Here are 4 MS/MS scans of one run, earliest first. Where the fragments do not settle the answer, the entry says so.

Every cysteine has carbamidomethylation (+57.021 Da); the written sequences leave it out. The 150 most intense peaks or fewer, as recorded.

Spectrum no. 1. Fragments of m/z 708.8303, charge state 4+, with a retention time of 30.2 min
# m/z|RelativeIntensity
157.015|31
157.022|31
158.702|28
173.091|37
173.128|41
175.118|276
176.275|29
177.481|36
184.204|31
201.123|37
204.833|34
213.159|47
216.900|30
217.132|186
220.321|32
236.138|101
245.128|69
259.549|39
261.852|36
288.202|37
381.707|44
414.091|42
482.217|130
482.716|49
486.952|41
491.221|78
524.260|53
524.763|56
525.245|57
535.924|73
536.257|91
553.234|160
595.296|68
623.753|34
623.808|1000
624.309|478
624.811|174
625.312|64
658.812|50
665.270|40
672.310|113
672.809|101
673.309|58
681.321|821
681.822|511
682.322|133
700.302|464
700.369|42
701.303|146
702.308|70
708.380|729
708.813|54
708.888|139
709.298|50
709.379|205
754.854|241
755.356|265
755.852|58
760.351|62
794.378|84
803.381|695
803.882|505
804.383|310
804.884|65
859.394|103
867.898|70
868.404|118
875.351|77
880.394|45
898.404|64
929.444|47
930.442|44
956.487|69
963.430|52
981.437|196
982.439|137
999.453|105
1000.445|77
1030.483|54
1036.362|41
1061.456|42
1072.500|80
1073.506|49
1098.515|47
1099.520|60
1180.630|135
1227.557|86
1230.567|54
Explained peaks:
  175.118 y1 +R
  524.260 y10++
  595.296 y12++ +AA
  623.808 y13++ +G
  681.321 y14++ +N(+0.98)
  754.854 y15++ +F
  803.381 y16++ +P
  535.924 y16+++
  867.898 y17++ +E
  658.812 y25++++
  553.234 b5
  700.302 b6 +F
  898.404 b8 +PT
  999.453 b9 +T
  1098.515 b10 +V
  1227.557 b11 +E
  929.444 y9-NH3
  1030.483 y10-NH3
  672.310 y14-H2O++
  794.378 y16-H2O++
  859.394 y17-NH3++
  880.394 b8-H2O
  981.437 b9-H2O
  491.221 b9-H2O++
  963.430 b19-H2O++
  173.091 a2
  173.128 int. TV-CO
  201.123 int. TV
  217.132 int. FP-CO
  245.128 int. FP
  625.312 int. PTTVEP
  524.763 y10++ M+1
  536.257 y16+++ M+1
  624.309 y13++ M+1
  624.811 y13++ M+2
  672.809 y14-H2O++ M+1
  673.309 y14-H2O++ M+2
  681.822 y14++ M+1
  682.322 y14++ M+2
  701.303 b6 M+1
  702.308 b6 M+2
  755.356 y15++ M+1
  755.852 y15++ M+2
  803.882 y16++ M+1
  804.383 y16++ M+2
  804.884 y16++ M+3
  868.404 y17++ M+1
  930.442 y9-NH3 M+1
  982.439 b9-H2O M+1
  1099.520 b10 M+1
Interpretation: AETHNFPTTVEPFN(+0.98)GAATGSGGEIRDR
How sure: fairly high, 90%
Other contenders: none found
Calculated mass: 2831.3111 Da; Backbone bonds with an ion: 13 of 26; Order not shown by the fragments: A1-E2, T3-N5, P7-T8, T18-D26

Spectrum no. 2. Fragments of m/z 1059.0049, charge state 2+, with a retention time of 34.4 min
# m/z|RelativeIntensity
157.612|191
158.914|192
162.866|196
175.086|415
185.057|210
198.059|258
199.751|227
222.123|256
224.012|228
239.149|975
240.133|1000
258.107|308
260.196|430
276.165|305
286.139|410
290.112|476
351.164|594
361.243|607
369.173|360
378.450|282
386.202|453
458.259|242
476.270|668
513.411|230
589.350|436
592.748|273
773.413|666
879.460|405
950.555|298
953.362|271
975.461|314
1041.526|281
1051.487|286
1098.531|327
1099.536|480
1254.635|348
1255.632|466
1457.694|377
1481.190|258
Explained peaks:
  260.196 y2 +LK
  361.243 y3 +T
  476.270 y4 +D
  589.350 y5 +I
  1041.526 y8 +YSW(+15.99)
  1098.531 y9 +G
  1254.635 y11 +GV
  386.202 b3 +QKE
  458.259 y4-H2O
  773.413 y6-H2O
  239.149 b2-H2O
  240.133 b2-NH3
  369.173 b3-NH3
  258.107 int. EQ
  290.112 int. SW(+15.99)
  1255.632 y11 M+1
Interpretation: QKEQFSDGVGYSW(+15.99)IDTLK
How sure: low, 40%
Other contenders: none found

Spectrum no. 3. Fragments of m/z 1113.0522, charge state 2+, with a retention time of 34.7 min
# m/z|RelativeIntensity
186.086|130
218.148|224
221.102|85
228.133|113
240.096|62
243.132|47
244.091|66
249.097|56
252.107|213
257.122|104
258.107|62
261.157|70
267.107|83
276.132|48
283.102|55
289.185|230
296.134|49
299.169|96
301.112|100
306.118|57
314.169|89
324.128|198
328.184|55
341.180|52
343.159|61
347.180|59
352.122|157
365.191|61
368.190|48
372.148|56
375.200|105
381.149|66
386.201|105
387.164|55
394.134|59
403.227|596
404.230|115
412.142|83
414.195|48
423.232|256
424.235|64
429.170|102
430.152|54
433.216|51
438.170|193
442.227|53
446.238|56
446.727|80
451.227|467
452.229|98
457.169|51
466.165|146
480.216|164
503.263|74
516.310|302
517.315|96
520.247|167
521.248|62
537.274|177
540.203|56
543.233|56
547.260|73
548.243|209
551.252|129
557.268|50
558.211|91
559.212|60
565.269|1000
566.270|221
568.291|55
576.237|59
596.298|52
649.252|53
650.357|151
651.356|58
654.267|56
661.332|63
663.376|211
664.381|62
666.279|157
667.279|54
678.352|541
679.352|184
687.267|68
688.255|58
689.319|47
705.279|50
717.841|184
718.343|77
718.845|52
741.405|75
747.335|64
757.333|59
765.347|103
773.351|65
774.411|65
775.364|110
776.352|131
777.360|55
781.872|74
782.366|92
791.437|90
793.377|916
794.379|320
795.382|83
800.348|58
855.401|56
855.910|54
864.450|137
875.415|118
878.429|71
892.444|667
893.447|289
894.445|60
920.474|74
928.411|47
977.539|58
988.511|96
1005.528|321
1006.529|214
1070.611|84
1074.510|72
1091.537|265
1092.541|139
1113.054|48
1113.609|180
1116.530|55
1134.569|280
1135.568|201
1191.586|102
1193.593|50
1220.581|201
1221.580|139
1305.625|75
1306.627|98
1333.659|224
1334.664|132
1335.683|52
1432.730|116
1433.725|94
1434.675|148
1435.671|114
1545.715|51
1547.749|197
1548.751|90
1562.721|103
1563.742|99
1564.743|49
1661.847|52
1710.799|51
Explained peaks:
  218.148 y2 +AK
  289.185 y3 +A
  403.227 y4 +N
  516.310 y5 +I
  663.376 y6 +F
  791.437 y7 +Q
  920.474 y8 +E
  1091.537 y10 +GN
  1220.581 y11 +E
  1333.659 y12 +L
  1432.730 y13 +V
  1547.749 y14 +D
  314.169 b3 +LGE(+14.02)
  451.227 b4 +H
  565.269 b5 +N
  678.352 b6 +I
  793.377 b7 +D
  892.444 b8 +V
  1005.528 b9 +L
  1134.569 b10 +E
  1191.586 b11 +G
  596.298 b11++
  1305.625 b12 +N
  1434.675 b13 +E
  717.841 b13++
  1562.721 b14 +Q
  781.872 b14++
  855.401 b15++ +F
  386.201 y4-NH3
  774.411 y7-NH3
  1074.510 y10-NH3
  433.216 b4-H2O
  547.260 b5-H2O
  548.243 b5-NH3
  775.364 b7-H2O
  776.352 b7-NH3
  875.415 b8-NH3
  988.511 b9-NH3
  1545.715 b14-NH3
  773.351 b14-NH3++
  423.232 a4
  537.274 a5
  650.357 a6
  864.450 a8
  977.539 a9
  1113.054 precursor++
  186.086 int. NA
  228.133 int. NI
  240.096 int. EQ-H2O
  243.132 int. LE
  244.091 int. NE
  252.107 int. HN
  257.122 int. NAA
  258.107 int. EQ
  261.157 int. FI
  276.132 int. QF
  283.102 int. EGN-H2O
  299.169 int. INA
  301.112 int. EGN
  328.184 int. IDV
  343.159 int. NID
  365.191 int. HNI
  372.148 int. NEQ
  375.200 int. FIN
  414.195 int. LEGN
  429.170 int. GNEQ
  430.152 int. EGNE
  442.227 int. NIDV
  446.238 int. FINA
  480.216 int. HNID
  404.230 y4 M+1
  424.235 a4 M+1
  452.229 b4 M+1
  517.315 y5 M+1
  566.270 b5 M+1
  651.356 a6 M+1
  664.381 y6 M+1
  679.352 b6 M+1
  718.343 b13++ M+1
  718.845 b13++ M+2
  777.360 b7-NH3 M+1
  794.379 b7 M+1
  795.382 b7 M+2
  855.910 b15++ M+1
  893.447 b8 M+1
  894.445 b8 M+2
  1006.529 b9 M+1
  1092.541 y10 M+1
  1135.568 b10 M+1
  1221.580 y11 M+1
  1306.627 b12 M+1
  1334.664 y12 M+1
  1433.725 y13 M+1
  1435.671 b13 M+1
  1548.751 y14 M+1
Interpretation: LGE(+14.02)HNIDVLEGNEQFINAAK
How sure: fairly high, 85%
Other contenders: none found
Calculated mass: 2224.1124 Da; Backbone bonds with an ion: 16 of 19; Order not shown by the fragments: L1-E3, A19-K20

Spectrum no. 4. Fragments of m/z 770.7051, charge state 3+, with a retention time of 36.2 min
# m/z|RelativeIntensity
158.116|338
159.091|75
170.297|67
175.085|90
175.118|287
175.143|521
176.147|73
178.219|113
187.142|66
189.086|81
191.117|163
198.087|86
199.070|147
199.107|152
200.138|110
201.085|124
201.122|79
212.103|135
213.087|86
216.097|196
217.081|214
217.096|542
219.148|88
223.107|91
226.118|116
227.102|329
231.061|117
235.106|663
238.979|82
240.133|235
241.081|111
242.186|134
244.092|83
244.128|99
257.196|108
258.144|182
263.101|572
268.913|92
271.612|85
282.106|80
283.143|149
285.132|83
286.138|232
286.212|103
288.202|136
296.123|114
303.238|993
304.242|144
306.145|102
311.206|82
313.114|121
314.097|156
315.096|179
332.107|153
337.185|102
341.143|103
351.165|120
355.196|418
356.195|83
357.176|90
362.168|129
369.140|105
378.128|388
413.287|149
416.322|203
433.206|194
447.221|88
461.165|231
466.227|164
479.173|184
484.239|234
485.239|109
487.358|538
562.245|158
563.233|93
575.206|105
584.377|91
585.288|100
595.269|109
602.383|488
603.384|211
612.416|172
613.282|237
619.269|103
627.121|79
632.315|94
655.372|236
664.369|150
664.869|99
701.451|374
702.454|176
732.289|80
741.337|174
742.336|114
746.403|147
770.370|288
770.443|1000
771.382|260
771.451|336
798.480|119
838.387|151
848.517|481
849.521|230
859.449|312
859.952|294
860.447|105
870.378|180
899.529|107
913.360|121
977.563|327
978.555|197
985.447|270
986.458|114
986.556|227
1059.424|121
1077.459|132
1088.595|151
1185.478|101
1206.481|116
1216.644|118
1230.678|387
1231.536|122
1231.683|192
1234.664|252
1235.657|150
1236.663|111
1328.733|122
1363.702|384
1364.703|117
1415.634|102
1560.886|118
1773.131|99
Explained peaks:
  175.143 y1 +K(+28.03)
  303.238 y2 +K
  416.322 y3 +I
  487.358 y4 +A
  602.383 y5 +D
  701.451 y6 +V
  848.517 y7 +F
  977.563 y8 +E
  1234.664 y10 +EQ
  1363.702 y11 +E
  746.403 y12++ +K
  859.449 y14++ +PE
  263.101 b2 +FD
  378.128 b3 +D
  479.173 b4 +T
  158.116 y1-NH3
  286.212 y2-NH3
  584.377 y5-H2O
  1088.595 y9-NH3
  1216.644 y10-H2O
  461.165 b4-H2O
  575.206 b5-H2O
  1059.424 b9-NH3
  235.106 a2
  189.086 int. DT-CO
  198.087 int. TN-H2O
  199.070 int. DT-H2O
  199.107 int. PE-CO
  212.103 int. NP
  216.097 int. TN
  217.081 int. DT
  227.102 int. PE
  231.061 int. DD
  240.133 int. EK-H2O
  242.186 int. IK
  258.144 int. EK
  286.138 int. VDA
  314.097 int. DDT-H2O
  332.107 int. DDT
  337.185 int. PEK-H2O
  341.143 int. NPE
  355.196 int. PEK
  362.168 int. FVD
  433.206 int. FVDA
  484.239 int. PEKE
  613.282 int. PEKEE
  741.337 int. PEKEEQ
  176.147 y1 M+1
  304.242 y2 M+1
  485.239 int. PEKE M+1
  603.384 y5 M+1
  702.454 y6 M+1
  742.336 int. PEKEEQ M+1
  849.521 y7 M+1
  859.952 y14++ M+1
  860.447 y14++ M+2
  1364.703 y11 M+1
Interpretation: FDDTNPEKEEQEFVDAIKK(+28.03)
How sure: fairly high, 90%
Other contenders: none found
Calculated mass: 2309.1063 Da; Backbone bonds with an ion: 15 of 18; Order not shown by the fragments: F1-D2, P6-E7, E10-Q11

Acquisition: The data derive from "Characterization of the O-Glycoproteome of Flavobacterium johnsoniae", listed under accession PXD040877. Sample source (organism): Flavobacterium johnsoniae UW101. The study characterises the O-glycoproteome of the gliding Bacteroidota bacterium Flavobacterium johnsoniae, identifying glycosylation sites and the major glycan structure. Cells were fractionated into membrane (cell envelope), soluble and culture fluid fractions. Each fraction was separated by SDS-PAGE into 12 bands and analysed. Recorded for this sample: strain: UW101; material: soluble fraction; extract: SDS-PAGE gel bands, trypsin digest. Proteolysis: trypsin. Spectra were acquired on Orbitrap Fusion Lumos.